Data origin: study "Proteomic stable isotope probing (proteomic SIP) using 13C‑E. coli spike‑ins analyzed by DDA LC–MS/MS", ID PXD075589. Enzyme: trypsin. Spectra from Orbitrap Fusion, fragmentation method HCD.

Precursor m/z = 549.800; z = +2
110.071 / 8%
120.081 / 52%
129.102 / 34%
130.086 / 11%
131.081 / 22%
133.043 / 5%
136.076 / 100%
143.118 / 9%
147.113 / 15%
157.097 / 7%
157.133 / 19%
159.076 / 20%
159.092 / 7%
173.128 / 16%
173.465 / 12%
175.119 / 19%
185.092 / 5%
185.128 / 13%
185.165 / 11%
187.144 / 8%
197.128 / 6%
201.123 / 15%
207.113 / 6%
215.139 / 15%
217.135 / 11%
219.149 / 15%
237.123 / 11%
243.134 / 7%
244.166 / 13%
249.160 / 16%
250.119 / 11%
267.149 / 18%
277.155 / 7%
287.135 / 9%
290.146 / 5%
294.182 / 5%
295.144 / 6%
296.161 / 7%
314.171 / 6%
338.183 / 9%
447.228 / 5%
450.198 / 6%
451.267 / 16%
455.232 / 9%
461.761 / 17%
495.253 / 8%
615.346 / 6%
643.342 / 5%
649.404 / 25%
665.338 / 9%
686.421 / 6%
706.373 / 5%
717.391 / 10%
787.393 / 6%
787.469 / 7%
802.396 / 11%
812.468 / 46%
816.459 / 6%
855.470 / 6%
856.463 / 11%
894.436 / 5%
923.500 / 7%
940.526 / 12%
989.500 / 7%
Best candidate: SAQYVVLYR
Confidence: 99%
PTMs: none | Formula: C51H79N13O14 | Monoisotopic mass: 1097.5869 Da | Share of listed intensity explained: 34% | Backbone bonds with an ion: 6 of 8 | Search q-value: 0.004 | Precursor neutral mass: 1097.585 Da | Specificity: one end was not made by the enzyme
Peak identities:
110.071 / 8% [?]
120.081 / 52% [?]
129.102 / 34% [?]
130.086 / 11% [?]
131.081 / 22% [a_2]
133.043 / 5% [?]
136.076 / 100% [Imm-Y]
143.118 / 9% [?]
147.113 / 15% [?]
157.097 / 7% [?]
157.133 / 19% [?]
159.076 / 20% [b_2]
159.092 / 7% [?]
173.128 / 16% [?]
173.465 / 12% [?]
175.119 / 19% [y_1]
185.092 / 5% [?]
185.128 / 13% [?]
185.165 / 11% [?]
187.144 / 8% [?]
197.128 / 6% [?]
201.123 / 15% [?]
207.113 / 6% [?]
215.139 / 15% [?]
217.135 / 11% [?]
219.149 / 15% [?]
237.123 / 11% [?]
243.134 / 7% [?]
244.166 / 13% [?]
249.160 / 16% [?]
250.119 / 11% [?]
267.149 / 18% [?]
277.155 / 7% [?]
287.135 / 9% [b_3]
290.146 / 5% [?]
294.182 / 5% [?]
295.144 / 6% [?]
296.161 / 7% [?]
314.171 / 6% [?]
338.183 / 9% [y_2]
447.228 / 5% [?]
450.198 / 6% [b_4]
451.267 / 16% [y_3]
455.232 / 9% [?]
461.761 / 17% [?]
495.253 / 8% [?]
615.346 / 6% [?]
643.342 / 5% [?]
649.404 / 25% [y_5]
665.338 / 9% [?]
686.421 / 6% [?]
706.373 / 5% [?]
717.391 / 10% [?]
787.393 / 6% [?]
787.469 / 7% [?]
802.396 / 11% [?]
812.468 / 46% [y_6]
816.459 / 6% [?]
855.470 / 6% [?]
856.463 / 11% [?]
894.436 / 5% [?]
923.500 / 7% [y_7-NH3]
940.526 / 12% [y_7]
989.500 / 7% [?]